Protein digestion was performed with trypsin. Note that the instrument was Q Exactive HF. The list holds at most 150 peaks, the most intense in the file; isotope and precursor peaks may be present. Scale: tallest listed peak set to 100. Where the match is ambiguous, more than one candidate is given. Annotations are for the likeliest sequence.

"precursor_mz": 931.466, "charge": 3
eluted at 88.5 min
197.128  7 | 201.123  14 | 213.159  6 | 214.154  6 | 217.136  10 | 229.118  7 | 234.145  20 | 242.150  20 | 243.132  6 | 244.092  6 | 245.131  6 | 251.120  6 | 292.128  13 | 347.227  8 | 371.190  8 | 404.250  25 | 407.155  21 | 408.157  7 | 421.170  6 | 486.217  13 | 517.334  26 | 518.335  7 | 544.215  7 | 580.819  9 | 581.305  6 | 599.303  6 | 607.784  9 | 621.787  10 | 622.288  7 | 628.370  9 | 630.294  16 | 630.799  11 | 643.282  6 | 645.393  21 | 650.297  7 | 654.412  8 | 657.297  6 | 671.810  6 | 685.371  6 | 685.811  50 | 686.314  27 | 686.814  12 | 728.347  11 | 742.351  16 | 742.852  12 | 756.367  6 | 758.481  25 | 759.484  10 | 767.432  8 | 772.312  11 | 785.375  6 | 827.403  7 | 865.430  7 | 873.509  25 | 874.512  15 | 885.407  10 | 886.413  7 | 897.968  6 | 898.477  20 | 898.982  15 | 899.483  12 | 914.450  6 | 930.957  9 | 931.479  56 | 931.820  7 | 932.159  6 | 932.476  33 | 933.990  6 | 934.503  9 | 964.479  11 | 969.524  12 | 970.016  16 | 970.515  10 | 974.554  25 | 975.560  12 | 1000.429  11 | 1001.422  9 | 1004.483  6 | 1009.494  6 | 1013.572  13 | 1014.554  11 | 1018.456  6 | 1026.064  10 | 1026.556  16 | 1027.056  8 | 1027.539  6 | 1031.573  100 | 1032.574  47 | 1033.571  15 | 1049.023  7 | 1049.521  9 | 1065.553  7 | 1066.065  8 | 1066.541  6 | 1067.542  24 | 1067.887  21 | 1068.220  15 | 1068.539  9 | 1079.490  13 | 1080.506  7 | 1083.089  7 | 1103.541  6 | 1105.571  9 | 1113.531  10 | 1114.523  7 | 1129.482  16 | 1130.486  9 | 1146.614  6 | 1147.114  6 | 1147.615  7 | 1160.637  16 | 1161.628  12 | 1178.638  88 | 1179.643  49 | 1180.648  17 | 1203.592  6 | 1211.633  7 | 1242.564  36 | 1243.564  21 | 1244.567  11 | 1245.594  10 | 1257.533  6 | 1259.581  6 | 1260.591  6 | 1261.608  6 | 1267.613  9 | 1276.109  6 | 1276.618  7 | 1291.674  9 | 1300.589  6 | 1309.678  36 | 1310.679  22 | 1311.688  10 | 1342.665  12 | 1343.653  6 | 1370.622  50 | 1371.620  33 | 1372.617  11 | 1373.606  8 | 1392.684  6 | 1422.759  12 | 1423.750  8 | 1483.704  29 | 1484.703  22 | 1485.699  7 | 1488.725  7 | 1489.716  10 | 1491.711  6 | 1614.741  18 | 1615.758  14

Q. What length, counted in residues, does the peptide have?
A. Residue count: 25.

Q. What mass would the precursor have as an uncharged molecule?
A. It comes to 2791.376 Da, via (m/z − 1.00728) × 3.

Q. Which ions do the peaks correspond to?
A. 234.15 is y2, 347.23 is y3, 404.25 is y4, 517.33 is y5, 645.39 is y6, 758.48 is y7, 873.51 is y8, 974.55 is y9, 1031.57 is y10, 1178.64 is y11, 1309.68 is y12, 1422.76 is y13, 1276.11 is y22^2, 242.15 is b3, 371.19 is b4, 486.22 is b5, 599.30 is b6, 728.35 is b7, 827.40 is b8, 964.48 is b9, 1079.49 is b10, 1242.56 is b11, 621.79 is b11^2, 1370.62 is b12, 685.81 is b12^2, 1483.70 is b13, 742.35 is b13^2, 1614.74 is b14, 628.37 is y6-NH3, 1013.57 is y10-H2O, 1014.55 is y10-NH3, 1160.64 is y11-H2O, 580.82 is y11-H2O^2, 581.31 is y11-NH3^2, 1291.67 is y12-H2O, 1267.61 is y22-NH3^2, 214.15 is a3, 201.12 is internal LS, 217.14 is internal LM-CO, 229.12 is internal DI, 243.13 is internal IE, 245.13 is internal LM, 292.13 is internal YQ, 407.16 is internal DYQ, 421.17 is internal FGTD, 544.22 is internal HDYQ, 408.16 is internal DYQ M+1, 518.34 is y5 M+1, 622.29 is b11^2 M+1, 686.31 is b12^2 M+1, 686.81 is b12^2 M+2, 742.85 is b13^2 M+1, 759.48 is y7 M+1, 874.51 is y8 M+1, 975.56 is y9 M+1, 1032.57 is y10 M+1, 1033.57 is y10 M+2, 1179.64 is y11 M+1, 1180.65 is y11 M+2, 1243.56 is b11 M+1, 1244.57 is b11 M+2, 1276.62 is y22^2 M+1, 1310.68 is y12 M+1, 1311.69 is y12 M+2, 1371.62 is b12 M+1, 1372.62 is b12 M+2, 1423.75 is y13 M+1, 1484.70 is b13 M+1, 1485.70 is b13 M+2

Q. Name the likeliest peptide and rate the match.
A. AGIEDIEVHDYQLMFGTDIQLGLSK
Conf.: 99%

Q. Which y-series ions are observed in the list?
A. y2, y3, y4, y5, y6, y7, y8, y9, y10, y11, y12, y13 and y22.

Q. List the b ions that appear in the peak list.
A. b3, b4, b5, b6, b7, b8, b9, b10, b11, b12, b13 and b14.

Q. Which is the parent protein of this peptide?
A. Bleomycin hydrolase (100117484, A0A7M7H9Q7), residues 339 to 363.

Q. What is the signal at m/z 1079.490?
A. Identity of m/z 1079.490: b10 - the first 10 residues (AGIEDIEVHD), charge 1+.